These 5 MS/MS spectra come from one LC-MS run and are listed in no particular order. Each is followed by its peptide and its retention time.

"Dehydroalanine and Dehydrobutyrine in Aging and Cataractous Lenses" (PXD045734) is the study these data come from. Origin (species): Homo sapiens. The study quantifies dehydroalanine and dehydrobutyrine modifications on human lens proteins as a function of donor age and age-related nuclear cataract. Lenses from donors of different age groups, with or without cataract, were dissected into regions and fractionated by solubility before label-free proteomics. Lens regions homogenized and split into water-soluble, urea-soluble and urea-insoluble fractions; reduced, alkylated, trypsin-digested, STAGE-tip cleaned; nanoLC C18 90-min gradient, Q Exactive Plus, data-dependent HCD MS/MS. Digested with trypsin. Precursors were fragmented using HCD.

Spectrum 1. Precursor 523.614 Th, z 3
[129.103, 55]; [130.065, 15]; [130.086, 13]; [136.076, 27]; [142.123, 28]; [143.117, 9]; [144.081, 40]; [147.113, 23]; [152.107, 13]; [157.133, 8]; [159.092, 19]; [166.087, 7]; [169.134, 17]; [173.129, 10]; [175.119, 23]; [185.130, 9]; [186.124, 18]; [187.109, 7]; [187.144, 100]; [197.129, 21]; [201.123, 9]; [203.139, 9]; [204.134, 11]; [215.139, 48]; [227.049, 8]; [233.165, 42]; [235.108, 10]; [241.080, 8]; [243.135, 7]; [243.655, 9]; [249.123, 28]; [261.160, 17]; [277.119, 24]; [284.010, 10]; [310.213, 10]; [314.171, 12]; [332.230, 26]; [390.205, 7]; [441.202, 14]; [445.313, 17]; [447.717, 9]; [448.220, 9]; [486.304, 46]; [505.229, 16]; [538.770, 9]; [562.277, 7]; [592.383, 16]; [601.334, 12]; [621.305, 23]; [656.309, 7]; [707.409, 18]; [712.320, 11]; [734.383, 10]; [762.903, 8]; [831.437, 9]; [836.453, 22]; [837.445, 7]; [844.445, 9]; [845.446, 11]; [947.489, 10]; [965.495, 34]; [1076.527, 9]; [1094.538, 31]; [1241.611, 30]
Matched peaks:
147.113 y1
332.230 y3
445.313 y4
592.383 y5
707.409 y6
836.453 y7
965.495 y8
1094.538 y9
1241.611 y10
621.305 y10²⁺
215.139 b2
129.103 y1-H2O
130.086 y1-NH3
947.489 y8-H2O
1076.527 y9-H2O
538.770 y9-H2O²⁺
197.129 b2-H2O
310.213 b3-H2O
187.144 a2
390.205 IFE internal
505.229 EN[Deamidated]FL internal
Sequence: LTIFEQ[Deamidated]EN[Deamidated]FLGKK (prob. 98%)
Elution time: 51.6 minutes

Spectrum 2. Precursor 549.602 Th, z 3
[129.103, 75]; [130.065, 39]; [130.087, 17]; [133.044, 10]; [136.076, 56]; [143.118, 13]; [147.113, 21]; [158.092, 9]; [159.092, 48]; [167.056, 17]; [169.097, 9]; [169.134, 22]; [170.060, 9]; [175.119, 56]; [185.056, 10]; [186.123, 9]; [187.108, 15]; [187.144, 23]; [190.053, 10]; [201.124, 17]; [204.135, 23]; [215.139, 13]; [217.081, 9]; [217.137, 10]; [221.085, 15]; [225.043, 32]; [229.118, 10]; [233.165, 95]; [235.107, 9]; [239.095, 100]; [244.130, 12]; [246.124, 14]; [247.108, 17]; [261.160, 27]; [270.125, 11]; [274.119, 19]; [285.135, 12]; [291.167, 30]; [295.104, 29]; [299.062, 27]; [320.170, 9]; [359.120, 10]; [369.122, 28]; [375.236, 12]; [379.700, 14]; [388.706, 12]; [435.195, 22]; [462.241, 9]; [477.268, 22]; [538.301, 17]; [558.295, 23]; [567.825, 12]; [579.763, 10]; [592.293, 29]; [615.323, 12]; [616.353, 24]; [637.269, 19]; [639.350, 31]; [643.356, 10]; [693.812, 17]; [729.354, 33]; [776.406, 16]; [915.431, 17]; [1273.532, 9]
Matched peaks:
147.113 y1
204.135 y2
291.167 y3
477.268 y5
592.293 y6
729.354 y7
915.431 y8
579.763 y10²⁺
637.269 y11²⁺
693.812 y12²⁺
261.160 b2
129.103 y1-H2O
130.087 y1-NH3
186.123 y2-H2O
187.108 y2-NH3
233.165 a2
244.130 VSG internal
359.120 N[Deamidated]NE internal
159.092 immonium W
Sequence: IFIN[Deamidated]NEWHDSVSGK (prob. 95%)
Elution time: 42.5 minutes

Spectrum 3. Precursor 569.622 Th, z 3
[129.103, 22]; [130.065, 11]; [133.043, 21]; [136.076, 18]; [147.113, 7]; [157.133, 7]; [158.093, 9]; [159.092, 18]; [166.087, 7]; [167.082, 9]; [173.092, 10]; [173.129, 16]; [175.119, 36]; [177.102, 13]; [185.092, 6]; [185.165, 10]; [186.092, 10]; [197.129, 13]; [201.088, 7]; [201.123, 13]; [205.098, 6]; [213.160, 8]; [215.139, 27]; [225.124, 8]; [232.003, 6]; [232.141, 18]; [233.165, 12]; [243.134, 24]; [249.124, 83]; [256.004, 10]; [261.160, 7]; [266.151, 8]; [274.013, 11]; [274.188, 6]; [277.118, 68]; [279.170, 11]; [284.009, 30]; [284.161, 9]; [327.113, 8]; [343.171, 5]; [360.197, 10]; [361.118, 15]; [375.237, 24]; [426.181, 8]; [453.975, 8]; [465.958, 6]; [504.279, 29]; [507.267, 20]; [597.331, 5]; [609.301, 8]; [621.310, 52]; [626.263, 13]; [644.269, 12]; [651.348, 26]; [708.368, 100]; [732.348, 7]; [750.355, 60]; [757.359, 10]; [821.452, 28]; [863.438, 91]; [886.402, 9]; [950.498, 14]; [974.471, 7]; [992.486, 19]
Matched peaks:
175.119 y1
274.188 y2
375.237 y3
504.279 y4
651.348 y5
708.368 y6
821.452 y7
950.498 y8
201.088 b2
361.118 b3
644.269 b6
757.359 b7
886.402 b8
158.093 y1-NH3
626.263 b6-H2O
173.092 a2
266.151 PSV-H2O internal
284.161 PSV internal
133.043 immonium C(cam)
Sequence: AEC[Carbamidomethyl]PSVLELGFETVR (prob. 99%)
Elution time: 55.6 minutes

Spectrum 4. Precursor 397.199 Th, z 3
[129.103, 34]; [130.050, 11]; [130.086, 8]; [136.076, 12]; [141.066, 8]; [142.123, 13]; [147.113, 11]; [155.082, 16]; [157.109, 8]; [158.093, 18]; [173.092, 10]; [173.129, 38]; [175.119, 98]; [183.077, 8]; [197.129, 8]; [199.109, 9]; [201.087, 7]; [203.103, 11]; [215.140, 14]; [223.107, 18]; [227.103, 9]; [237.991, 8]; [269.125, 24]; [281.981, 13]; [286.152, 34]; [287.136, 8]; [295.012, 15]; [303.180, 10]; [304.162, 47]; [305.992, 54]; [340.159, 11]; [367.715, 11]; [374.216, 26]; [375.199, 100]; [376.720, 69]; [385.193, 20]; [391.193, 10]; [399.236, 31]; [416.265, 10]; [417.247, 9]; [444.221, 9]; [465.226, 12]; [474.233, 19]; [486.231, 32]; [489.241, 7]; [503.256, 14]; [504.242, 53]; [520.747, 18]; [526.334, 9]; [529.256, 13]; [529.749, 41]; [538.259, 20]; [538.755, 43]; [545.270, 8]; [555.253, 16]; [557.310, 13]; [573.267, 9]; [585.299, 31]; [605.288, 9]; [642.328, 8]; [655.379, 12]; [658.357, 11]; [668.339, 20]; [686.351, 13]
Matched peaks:
175.119 y1
304.162 y2
375.199 y3
504.242 y4
605.288 y5
474.233 y8²⁺
538.755 y9²⁺
399.236 b3
585.299 b5
686.351 b6
157.109 y1-H2O
158.093 y1-NH3
286.152 y2-H2O
287.136 y2-NH3
486.231 y4-H2O
465.226 y8-H2O²⁺
529.749 y9-H2O²⁺
668.339 b6-H2O
215.140 a2
557.310 a5
658.357 a6
391.193 p-H2O³⁺
173.092 EA-CO internal
183.077 EA-H2O internal
201.087 EA internal
444.221 RQ[Deamidated]GT internal
Sequence: LERQ[Deamidated]GTEAQ[Deamidated]R (prob. 98%)
Elution time: 19.2 minutes

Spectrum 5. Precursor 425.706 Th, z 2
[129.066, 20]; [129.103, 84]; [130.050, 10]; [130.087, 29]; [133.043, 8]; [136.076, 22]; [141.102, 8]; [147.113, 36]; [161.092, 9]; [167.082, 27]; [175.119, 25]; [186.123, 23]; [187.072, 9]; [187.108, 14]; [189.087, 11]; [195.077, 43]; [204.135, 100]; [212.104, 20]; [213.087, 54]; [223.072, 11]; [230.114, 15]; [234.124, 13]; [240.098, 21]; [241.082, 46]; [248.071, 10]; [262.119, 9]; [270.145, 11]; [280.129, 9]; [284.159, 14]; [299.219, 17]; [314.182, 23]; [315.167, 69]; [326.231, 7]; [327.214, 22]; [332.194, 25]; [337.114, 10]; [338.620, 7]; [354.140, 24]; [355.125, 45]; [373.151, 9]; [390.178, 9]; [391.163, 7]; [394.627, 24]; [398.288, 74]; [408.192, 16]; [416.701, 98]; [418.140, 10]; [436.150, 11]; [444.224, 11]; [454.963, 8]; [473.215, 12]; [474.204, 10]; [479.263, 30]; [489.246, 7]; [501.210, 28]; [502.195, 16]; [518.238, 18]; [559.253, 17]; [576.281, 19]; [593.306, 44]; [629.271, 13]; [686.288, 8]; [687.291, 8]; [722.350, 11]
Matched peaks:
147.113 y1
204.135 y2
332.194 y3
479.263 y4
593.306 y5
722.350 y6
129.103 y1-H2O
130.087 y1-NH3
186.123 y2-H2O
187.108 y2-NH3
314.182 y3-H2O
315.167 y3-NH3
576.281 y5-NH3
240.098 b2-H2O
241.082 b2-NH3
354.140 b3-H2O
355.125 b3-NH3
501.210 b4-H2O
502.195 b4-NH3
629.271 b5-H2O
686.288 b6-H2O
230.114 a2
416.701 p-H2O²⁺
234.124 NF-CO internal
262.119 NF internal
373.151 ENF-H2O internal
390.178 NFQ internal
391.163 ENF internal
Sequence: QENFQGK (prob. 99%)
Elution time: 19.8 minutes